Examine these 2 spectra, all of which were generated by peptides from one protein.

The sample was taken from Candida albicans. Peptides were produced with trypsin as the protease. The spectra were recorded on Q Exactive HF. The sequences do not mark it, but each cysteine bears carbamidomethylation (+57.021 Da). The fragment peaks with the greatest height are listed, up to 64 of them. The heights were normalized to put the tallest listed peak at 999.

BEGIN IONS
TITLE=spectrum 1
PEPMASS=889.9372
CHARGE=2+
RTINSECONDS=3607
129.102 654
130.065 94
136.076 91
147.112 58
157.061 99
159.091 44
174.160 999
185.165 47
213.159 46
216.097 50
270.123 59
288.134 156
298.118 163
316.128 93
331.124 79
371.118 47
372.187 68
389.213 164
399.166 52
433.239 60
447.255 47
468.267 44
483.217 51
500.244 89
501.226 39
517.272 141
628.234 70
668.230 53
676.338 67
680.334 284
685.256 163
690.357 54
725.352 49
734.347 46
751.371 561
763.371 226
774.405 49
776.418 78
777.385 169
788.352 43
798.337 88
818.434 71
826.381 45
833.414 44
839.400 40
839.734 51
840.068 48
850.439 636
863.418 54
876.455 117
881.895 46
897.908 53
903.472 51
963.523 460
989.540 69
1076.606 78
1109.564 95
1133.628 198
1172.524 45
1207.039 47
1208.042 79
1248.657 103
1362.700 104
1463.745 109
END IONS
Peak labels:
y1 +K	147.112
y3 +NQ	389.213
y4 +Q	517.272
y5 +Y	680.334
y6 +A	751.371
y7 +V	850.439
y8 +I	963.523
y9 +L	1076.606
y10 +G	1133.628
y11 +N(+0.98)	1248.657
y12 +N	1362.700
y13 +T	1463.745
b2 +EW	316.128
y1-H2O	129.102
y3-NH3	372.187
y4-NH3	500.244
y6-NH3	734.347
y7-NH3	833.414
b2-H2O	298.118
b3-H2O	399.166
b5-H2O	628.234
b6-H2O	685.256
b7-H2O	798.337
a2	288.134
int(IV-CO)	185.165
int(IV)	213.159
int(TN)	216.097
int(TNN(+0.98))	331.124
int(IVAY)	447.255
immonium Y	136.076
immonium W	159.091
Candidate sequences:
- EWTNN(+0.98)GLIVAYQNQK (98%)

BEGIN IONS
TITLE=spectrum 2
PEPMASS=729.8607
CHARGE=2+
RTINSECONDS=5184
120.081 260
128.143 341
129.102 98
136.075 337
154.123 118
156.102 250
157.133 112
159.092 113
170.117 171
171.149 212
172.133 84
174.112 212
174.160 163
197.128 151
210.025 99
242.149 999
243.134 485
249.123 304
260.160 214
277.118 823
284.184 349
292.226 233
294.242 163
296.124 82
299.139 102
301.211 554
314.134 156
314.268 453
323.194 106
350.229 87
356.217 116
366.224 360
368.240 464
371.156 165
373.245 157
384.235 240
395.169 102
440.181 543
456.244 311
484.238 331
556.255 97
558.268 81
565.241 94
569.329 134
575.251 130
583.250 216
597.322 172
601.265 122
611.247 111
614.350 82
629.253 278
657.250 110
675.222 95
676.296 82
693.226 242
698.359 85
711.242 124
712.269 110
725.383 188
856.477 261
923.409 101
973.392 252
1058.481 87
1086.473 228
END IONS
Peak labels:
y2 +QL	260.160
y3 +L	373.245
y8	856.477
b2 +FE	277.118
b3 +Y	440.181
b8	973.392
b9 +I	1086.473
y2-H2O	242.149
y2-NH3	243.134
y3-NH3	356.217
a2	249.123
a9	1058.481
int(PDT-H2O)	296.124
int(PDT)	314.134
int(PDTG)	371.156
int(PDTGI)	484.238
int(PDTGIL)	597.322
immonium F	120.081
immonium Y	136.075
Candidate sequences:
- FEYYPDTGILQL (99%)

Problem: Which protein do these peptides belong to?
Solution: Hyphally regulated cell wall protein 1 (HYR1, Q5AL03).

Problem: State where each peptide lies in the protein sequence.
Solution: EWTNNGLIVAYQNQK (143-157), FEYYPDTGILQL (265-276).

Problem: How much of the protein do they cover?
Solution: 27 out of 919 residues (3%).